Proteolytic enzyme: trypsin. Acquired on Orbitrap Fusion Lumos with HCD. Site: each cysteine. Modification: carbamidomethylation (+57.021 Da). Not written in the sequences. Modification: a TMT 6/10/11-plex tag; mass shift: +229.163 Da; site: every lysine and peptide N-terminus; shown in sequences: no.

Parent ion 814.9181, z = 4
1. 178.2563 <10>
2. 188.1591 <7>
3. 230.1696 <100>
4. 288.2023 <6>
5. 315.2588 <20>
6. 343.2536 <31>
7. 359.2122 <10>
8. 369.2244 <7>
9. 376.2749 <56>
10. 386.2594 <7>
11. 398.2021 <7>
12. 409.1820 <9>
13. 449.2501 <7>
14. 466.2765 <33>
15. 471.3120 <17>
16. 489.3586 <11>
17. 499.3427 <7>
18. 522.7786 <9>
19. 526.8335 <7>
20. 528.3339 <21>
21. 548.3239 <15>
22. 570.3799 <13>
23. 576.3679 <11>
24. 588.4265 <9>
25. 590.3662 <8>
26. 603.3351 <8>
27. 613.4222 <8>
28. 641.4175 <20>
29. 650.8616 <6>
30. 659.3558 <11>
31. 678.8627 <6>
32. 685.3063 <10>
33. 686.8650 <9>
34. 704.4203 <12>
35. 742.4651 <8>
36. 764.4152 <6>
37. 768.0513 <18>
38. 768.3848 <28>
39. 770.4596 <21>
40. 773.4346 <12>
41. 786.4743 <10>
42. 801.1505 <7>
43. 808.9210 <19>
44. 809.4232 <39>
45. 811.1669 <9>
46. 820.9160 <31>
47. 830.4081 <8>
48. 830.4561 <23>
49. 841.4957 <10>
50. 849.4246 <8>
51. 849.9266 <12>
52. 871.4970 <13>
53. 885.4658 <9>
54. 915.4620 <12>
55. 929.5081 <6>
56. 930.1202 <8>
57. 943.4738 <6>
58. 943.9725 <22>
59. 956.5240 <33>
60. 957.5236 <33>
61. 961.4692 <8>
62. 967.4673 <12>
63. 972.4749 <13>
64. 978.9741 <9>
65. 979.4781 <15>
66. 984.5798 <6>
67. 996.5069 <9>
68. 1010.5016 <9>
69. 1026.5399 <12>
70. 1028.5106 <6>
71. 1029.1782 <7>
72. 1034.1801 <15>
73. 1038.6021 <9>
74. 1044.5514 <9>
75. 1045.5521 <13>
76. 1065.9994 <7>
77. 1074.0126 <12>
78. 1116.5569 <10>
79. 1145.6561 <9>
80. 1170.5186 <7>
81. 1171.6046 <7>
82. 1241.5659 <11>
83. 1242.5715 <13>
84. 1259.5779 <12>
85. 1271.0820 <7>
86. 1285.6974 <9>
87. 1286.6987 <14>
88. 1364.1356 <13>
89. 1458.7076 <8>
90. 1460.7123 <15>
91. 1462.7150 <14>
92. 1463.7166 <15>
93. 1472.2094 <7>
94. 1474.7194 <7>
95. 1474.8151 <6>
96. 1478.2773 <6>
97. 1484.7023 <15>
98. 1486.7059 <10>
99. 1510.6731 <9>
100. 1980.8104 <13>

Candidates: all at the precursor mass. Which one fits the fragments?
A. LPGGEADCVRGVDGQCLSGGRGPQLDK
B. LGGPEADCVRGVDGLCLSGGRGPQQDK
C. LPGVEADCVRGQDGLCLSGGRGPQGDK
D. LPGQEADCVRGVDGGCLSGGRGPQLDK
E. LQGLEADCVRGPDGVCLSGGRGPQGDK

It is E, LQGLEADCVRGPDGVCLSGGRGPQGDK.

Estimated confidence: confident
Peak identities:
ion	m/z
intact tag	230.1696
a1	315.2588
b1	343.2536
y1	376.2749
b2	471.3120
b3	528.3339
y3	548.3239
a4	613.4222
b4	641.4175
y11++	650.8616
y4-NH3	659.3558
a5	742.4651
b5	770.4596
y5	773.4346
y14++	808.9210
b13++	820.9160
y6	830.4561
b6	841.4957
b14++	849.4246
b14++ isotope	849.9266
y17++	943.4738
b7	956.5240
b7 isotope	957.5236
b16++	978.9741
b16++ isotope	979.4781
b8	1116.5569